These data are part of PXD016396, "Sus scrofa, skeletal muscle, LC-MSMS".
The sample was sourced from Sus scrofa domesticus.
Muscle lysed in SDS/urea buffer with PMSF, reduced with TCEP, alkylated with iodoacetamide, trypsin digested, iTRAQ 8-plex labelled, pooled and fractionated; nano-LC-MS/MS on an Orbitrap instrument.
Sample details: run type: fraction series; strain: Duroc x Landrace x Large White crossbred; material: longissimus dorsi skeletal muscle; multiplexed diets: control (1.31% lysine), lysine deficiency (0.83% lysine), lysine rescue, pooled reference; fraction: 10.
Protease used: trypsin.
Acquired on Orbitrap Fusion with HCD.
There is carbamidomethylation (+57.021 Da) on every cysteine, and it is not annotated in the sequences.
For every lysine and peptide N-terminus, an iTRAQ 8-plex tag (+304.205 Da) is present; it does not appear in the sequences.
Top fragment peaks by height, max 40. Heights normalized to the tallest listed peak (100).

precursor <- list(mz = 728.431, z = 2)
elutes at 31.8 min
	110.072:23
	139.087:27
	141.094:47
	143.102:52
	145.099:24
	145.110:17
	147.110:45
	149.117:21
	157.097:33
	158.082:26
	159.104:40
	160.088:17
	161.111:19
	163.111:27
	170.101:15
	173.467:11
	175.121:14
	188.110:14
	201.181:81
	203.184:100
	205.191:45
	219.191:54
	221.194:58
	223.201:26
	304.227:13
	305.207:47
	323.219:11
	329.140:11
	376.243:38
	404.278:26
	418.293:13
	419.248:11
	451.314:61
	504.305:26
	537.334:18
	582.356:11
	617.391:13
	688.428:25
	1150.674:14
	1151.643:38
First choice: AQIQEMK, high
Mods: only the fixed ones
Calculated mass: 1454.8377 Da
Cleavages seen: 5 of 6
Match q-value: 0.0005
Measured neutral mass: 1454.847 Da
Ion assignments:
b1	376.24
y1	451.31
b2	504.31
y2	582.36
b3	617.39